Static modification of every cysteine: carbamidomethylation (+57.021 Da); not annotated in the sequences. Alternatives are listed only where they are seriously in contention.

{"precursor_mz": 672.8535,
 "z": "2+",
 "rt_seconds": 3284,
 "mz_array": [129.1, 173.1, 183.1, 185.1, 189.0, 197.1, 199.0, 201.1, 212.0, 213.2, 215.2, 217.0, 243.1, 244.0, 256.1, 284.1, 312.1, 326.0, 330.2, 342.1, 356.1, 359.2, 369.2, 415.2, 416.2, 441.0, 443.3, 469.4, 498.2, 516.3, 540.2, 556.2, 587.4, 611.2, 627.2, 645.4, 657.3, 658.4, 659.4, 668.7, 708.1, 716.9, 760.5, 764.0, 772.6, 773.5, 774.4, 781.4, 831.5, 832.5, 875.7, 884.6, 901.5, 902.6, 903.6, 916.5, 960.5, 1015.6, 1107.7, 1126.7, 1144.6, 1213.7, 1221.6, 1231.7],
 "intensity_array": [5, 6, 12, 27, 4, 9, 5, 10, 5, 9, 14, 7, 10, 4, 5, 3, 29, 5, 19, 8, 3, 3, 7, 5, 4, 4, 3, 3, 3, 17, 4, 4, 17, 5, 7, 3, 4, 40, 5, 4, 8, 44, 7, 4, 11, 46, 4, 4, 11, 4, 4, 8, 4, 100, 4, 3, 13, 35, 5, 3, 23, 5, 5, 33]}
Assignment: ISEIEDAAFLAR(+10.01)
Confidence in the match: 99%
Mods: a heavy SILAC label on R12 | Molecular formula: C53[13C]6H95N11[15N]4O20 | Calculated mass: 1343.6960 Da | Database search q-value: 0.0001 | Stretches of unproven order: none
Interpreted peaks: {"902.6": "y8", "773.5": "y7", "658.4": "y6", "1015.6": "y9", "1231.7": "y11", "312.1": "b3-H2O", "185.1": "y1", "1144.6": "y10", "330.2": "b3", "516.3": "y4", "587.4": "y5", "183.1": "b2-H2O", "201.1": "b2", "369.2": "y3", "173.1": "a2", "1213.7": "y11-H2O", "415.2": "a4", "256.1": "y2", "774.4": "y7 isotope", "903.6": "y8 isotope", "1126.7": "y10-H2O", "443.3": "b4", "498.2": "y4-H2O"}

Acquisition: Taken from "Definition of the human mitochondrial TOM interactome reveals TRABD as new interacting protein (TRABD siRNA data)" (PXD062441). The sample derives from Homo sapiens. Sample conditions: strain: HEK293 Flp-In T-REx; material: whole cell lysate; medium: SILAC DMEM high glucose with 10% dialyzed FBS; time: 72 h after siRNA transfection; silac mix: TRABD siRNA versus non-targeting siRNA. The protease here was trypsin. Instrument: Orbitrap Ascend (fragmentation by HCD). MS2 resolution: low (0.5 m/z tolerance).